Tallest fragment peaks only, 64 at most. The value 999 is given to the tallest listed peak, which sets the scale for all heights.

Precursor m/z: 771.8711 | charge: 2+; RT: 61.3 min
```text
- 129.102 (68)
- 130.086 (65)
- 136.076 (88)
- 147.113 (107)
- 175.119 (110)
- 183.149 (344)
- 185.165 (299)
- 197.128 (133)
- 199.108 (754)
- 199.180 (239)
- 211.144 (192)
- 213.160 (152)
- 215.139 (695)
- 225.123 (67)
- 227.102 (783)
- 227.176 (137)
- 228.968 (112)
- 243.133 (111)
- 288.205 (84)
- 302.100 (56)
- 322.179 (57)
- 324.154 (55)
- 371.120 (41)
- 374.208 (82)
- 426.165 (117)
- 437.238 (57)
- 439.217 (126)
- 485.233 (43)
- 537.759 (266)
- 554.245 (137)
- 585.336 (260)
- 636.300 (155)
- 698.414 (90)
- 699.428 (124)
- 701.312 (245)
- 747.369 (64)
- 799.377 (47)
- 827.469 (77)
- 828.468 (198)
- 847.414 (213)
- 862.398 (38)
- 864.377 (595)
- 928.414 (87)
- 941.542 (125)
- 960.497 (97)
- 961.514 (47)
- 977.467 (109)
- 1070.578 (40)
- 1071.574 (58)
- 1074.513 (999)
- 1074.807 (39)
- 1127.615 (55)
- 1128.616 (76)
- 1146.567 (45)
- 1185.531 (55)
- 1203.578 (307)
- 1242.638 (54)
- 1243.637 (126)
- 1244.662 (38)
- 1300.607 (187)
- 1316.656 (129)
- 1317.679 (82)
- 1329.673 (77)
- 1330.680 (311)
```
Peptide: ELPEPIYFDYEK, confident
Mods: none
Formula: C74H103N13O23
Theoretical neutral mass: 1541.7290 Da
Error: -0.9 ppm
Share of listed intensity explained: 41%
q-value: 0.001
Precursor neutral mass: 1541.728 Da
Order not shown by the fragments: E1-L2, P3-E4, Y10-E11
Peak identities:
y1-H2O 129.102
y1-NH3 130.086
immonium Y 136.076
y1 147.113
a2 215.139
b2-H2O 225.123
b2 243.133
b3-H2O 322.179
internal-PEP 324.154
internal-PIY 374.208
internal-YFD 426.165
internal-LPEP 437.238
y3 439.217
y8++ 537.759
y4 554.245
internal-PIYFD 636.300
y5 701.312
internal-PEPIYF 747.369
y6 864.377
y7 977.467
y8 1074.513
y10 1300.607
Probably mixed in: LLLGGEITAEELER/2 at m/z 771.92, with y1 175.119, b2 227.176, y7 847.414, y8 960.497, y10 1146.567, y11 1203.578

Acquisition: Conditions of this sample: organism: Metallosphaera javensis and Candidatus Micrarchaeota ARM-1; material: whole cells; treatment: co-culture with symbiont ARM-1. The proteins were cleaved with trypsin. The mass spectrometer used was Orbitrap Exploris 480, with HCD as the fragmentation method.